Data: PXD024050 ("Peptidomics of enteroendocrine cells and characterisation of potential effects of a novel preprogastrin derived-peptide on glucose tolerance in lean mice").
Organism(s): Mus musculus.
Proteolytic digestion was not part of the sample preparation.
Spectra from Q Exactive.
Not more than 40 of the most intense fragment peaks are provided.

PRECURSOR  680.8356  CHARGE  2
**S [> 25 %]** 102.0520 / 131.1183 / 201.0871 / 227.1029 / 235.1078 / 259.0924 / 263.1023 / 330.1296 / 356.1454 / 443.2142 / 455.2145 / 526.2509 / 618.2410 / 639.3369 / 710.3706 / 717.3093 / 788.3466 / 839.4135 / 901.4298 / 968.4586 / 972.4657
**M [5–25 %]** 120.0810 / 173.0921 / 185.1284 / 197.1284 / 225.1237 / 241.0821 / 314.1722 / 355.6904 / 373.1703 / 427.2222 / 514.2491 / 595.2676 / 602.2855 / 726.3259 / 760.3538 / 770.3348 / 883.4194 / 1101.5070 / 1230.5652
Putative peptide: DFPEEVAIAEEL-[Amidated]
Posterior probability: 0.99
Mods: amidation on the C-terminus
Calculated monoisotopic mass: 1359.6558 Da
Precursor error: +0.6 ppm
Intensity explained: 63%
Bond coverage: 8 of 11
Protein: Pro-glucagon (Gcg, P55095)
Residues: 131-142
Protein's organism: Mus musculus
Precursor neutral mass: 1359.657 Da
Interpreted peaks: 120.0810 (immonium F); 131.1183 (y1); 235.1078 (a2); 263.1023 (b2); 314.1722 (internal-IAE); 330.1296 (internal-AEE); 356.1454 (internal-PEE); 443.2142 (internal-IAEE); 455.2145 (internal-PEEV); 526.2509 (internal-PEEVA); 618.2410 (b5); 639.3369 (internal-PEEVAI); 717.3093 (b6); 760.3538 (a7); 770.3348 (b7-H2O); 788.3466 (b7); 883.4194 (b8-H2O); 901.4298 (b8); 972.4657 (b9); 1101.5070 (b10); 1230.5652 (b11)